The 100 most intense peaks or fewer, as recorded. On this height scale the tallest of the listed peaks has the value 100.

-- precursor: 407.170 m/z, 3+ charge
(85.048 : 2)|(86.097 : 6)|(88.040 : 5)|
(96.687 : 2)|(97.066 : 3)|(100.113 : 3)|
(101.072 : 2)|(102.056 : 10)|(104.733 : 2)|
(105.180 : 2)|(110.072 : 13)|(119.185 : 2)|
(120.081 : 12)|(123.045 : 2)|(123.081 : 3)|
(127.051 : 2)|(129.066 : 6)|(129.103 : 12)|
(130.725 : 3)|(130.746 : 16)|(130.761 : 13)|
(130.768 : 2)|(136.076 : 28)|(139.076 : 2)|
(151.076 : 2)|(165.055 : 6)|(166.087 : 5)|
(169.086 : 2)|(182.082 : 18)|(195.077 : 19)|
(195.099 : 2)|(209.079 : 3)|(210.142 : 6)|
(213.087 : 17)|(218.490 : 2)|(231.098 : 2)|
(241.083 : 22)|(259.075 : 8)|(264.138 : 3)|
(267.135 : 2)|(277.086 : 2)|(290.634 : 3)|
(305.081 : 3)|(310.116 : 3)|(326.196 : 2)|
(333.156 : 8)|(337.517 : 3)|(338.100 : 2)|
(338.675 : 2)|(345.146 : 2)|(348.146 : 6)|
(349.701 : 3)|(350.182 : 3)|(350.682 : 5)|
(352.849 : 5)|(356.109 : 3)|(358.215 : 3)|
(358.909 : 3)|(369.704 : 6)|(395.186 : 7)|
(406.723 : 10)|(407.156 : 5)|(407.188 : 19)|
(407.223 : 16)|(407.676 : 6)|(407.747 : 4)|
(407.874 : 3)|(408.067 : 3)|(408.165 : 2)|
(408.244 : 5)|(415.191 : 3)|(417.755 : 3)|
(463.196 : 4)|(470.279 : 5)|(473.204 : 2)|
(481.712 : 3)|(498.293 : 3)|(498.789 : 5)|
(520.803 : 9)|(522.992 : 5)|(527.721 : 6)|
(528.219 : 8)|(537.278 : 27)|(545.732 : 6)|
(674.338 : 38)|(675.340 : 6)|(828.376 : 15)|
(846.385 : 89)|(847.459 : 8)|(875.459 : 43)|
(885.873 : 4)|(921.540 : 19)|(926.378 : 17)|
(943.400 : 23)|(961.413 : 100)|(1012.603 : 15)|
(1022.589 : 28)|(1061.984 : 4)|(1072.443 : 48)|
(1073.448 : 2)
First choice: EEDGDHNRTF
Certainty: confident, 99%
Monoisotopic mass: 1218.4901 Da | Share of listed intensity explained: 45% | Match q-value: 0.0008 | Source protein: E3 ubiquitin-protein ligase MARCHF7 (MARCHF7, Q9H992) | Residues: 692-701 | Neutral mass: 1218.488 Da | Order not fixed by the main ion series: N7-R8
Peak labels: 88.040 imm(D), 102.056 a1, 110.072 imm(H), 120.081 imm(F), 166.087 y1, 231.098 a2, 241.083 b2-H2O, 267.135 y2, 310.116 internal GDH, 356.109 b3-H2O, 395.186 y6^2, 537.278 y4, 545.732 y9^2, 674.338 y5, 675.340 y5+i, 828.376 y7-H2O, 846.385 y7, 943.400 y8-H2O, 961.413 y8, 1072.443 y9-H2O, 1073.448 y9-H2O+i

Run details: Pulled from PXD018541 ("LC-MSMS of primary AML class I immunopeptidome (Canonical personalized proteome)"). The sample was prepared from Homo sapiens. Experimental condition: material: xenograft tumor from NSG mouse; clinical group: acute myeloid leukemia; extract: MHC class I peptides. Take into account that no protease digestion was applied to these peptides. Spectra from Q Exactive HF.